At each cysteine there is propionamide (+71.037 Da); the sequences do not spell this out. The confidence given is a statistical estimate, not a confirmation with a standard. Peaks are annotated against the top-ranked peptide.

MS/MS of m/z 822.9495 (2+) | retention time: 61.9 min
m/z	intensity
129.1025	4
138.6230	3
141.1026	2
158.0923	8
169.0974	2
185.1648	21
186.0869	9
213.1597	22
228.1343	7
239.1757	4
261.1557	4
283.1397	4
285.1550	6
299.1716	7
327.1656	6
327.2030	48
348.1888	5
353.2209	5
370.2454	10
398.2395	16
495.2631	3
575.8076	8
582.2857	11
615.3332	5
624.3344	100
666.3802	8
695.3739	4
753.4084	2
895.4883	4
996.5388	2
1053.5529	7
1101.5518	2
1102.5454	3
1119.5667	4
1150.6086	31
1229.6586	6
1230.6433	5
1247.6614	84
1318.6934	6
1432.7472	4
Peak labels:
261.16: y2
348.19: y3
582.29: y5
695.37: y6
895.49: y8
996.54: y9
1053.55: y10
1150.61: y11
575.81: y11++
1247.66: y12
624.33: y12++
1318.69: y13
1432.75: y14
213.16: b2
327.20: b3
398.24: b4
129.10: y1-H2O
1229.66: y12-H2O
1230.64: y12-NH3
615.33: y12-H2O++
185.16: a2
370.25: a4
141.10: internal-AP-CO
158.09: internal-NA-CO
169.10: internal-AP
186.09: internal-NA
228.13: internal-LN
283.14: internal-NAP
299.17: internal-LNA
Sequences that fit:
1. VLNAPPGTSLISFSNK [0.99]
PTMs: none; Calculated mass: 1643.8883 Da; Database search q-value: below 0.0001; Protein match: Alanine--glyoxylate aminotransferase (AGXT, A7MBF1); Protein's organism: Bos taurus; Precursor neutral mass: 1643.884 Da

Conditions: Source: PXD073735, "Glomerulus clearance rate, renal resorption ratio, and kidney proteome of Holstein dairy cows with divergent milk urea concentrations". Source species: Bos taurus. Experimental condition: strain: German Holstein; material: kidney cortex and medulla; medium: total mixed ration, 15% crude protein. Enzyme: trypsin. Recorded on Q Exactive HF.